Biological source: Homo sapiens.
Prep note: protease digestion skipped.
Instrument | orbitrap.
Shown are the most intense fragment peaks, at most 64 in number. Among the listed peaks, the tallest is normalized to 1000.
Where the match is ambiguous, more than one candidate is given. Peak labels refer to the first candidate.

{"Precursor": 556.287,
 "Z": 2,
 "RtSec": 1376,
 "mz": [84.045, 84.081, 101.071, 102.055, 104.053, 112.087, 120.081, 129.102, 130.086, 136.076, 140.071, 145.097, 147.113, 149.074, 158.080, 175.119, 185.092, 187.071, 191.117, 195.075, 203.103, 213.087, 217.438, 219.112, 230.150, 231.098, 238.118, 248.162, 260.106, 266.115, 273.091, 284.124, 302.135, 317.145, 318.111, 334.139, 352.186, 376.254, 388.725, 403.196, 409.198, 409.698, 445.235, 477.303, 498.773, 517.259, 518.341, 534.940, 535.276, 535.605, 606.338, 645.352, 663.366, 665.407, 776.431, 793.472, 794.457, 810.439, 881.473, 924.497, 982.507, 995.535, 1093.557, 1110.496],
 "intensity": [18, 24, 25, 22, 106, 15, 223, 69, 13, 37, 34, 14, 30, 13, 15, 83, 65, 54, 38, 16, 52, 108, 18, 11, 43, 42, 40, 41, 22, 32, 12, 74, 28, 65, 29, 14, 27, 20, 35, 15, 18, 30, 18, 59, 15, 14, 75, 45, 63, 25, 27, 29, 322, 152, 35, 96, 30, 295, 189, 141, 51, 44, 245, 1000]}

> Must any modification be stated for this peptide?
No.

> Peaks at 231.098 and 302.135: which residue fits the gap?
They sit 71.037 apart, and that matches alanine (A) (residue mass 71.037).

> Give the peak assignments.
y1 147.113
y2 248.162
y3 376.254
y4 477.303
y5 606.338
y6 663.366
y7 810.439
y8 881.473
y9 982.507
b2 231.098
b3 302.135
y1-H2O 129.102
y1-NH3 130.086
y2-H2O 230.150
y6-H2O 645.352
b2-H2O 213.087
b3-H2O 284.124
a1 102.055
a2 203.103
internal-FGE 334.139
imm(E-H2O) 84.045
imm(K-NH3) 84.081
imm(F) 120.081

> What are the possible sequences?
ETAFGETKTK
Confidence: secure

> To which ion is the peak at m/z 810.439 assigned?
Peak m/z 810.439 -> y7: the last 7 residues (FGETKTK), charge 1+.